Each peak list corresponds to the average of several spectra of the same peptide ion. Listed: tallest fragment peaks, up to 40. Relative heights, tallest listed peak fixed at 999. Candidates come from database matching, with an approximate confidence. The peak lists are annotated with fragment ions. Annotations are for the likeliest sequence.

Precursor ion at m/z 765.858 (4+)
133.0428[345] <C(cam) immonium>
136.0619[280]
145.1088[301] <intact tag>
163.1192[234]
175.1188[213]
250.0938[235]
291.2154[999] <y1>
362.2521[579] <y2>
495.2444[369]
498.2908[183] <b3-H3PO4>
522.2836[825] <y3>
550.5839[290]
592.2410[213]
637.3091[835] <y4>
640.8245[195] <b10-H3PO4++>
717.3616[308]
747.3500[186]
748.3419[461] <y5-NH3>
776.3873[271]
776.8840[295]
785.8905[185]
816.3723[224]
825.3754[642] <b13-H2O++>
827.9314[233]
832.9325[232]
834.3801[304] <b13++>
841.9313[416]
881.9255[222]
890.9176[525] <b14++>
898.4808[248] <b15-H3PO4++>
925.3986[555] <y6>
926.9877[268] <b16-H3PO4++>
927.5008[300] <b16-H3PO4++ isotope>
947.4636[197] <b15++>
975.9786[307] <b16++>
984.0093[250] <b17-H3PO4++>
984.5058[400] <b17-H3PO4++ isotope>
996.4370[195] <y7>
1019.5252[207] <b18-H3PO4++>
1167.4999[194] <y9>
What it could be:
1) (itraq4)-QRS(ph)PDAERVDSTTLLGNAC(cam)QDC(cam)AK(itraq4): 0.90
2) (itraq4)-QRSPDAERVDS(ph)TTLLGNAC(cam)QDC(cam)AK(itraq4): 0.05
The site of the modification is ambiguous.
PTMs: an iTRAQ 4-plex tag on the N-terminus, phosphorylation on S3, carbamidomethylation on C19, carbamidomethylation on C22 and an iTRAQ 4-plex tag on K24
Species: Mus musculus

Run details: The sample was prepared from Mus musculus. Fragmentation by HCD.